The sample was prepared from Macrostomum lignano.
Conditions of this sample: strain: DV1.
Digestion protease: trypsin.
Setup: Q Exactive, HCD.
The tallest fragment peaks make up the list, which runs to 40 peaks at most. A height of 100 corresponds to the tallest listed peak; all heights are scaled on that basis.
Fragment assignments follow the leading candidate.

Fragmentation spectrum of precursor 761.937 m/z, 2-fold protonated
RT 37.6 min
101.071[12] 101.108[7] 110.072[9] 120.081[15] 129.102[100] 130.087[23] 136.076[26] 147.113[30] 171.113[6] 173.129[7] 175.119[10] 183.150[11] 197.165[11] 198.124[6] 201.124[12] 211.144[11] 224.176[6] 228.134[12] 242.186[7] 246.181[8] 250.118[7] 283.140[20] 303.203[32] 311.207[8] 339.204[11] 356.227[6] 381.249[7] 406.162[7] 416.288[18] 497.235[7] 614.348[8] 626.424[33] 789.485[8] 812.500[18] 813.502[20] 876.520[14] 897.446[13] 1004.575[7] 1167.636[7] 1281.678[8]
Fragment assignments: y1 147.113, y2 246.181, y3 303.203, y4 416.288, y6 626.424, y7 789.485, y8 876.520, y9 1004.575, y10 1167.636, y11 1281.678, b2 242.186, b3 356.227, b7 897.446, y1-H2O 129.102, y1-NH3 130.087, b2-H2O 224.176, b3-NH3 339.204, a1 101.108, LG internal 171.113, PL-CO internal 183.150, PL internal 211.144, LN internal 228.134, PLLG internal 381.249, Q immonium 101.071, Y immonium 136.076
Rank 1: KLNYQSYPLLGVK (near certain)
Matched intensity: 72%
Backbone bonds with an ion: 10 of 12
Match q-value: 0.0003
Measured neutral mass: 1521.859 Da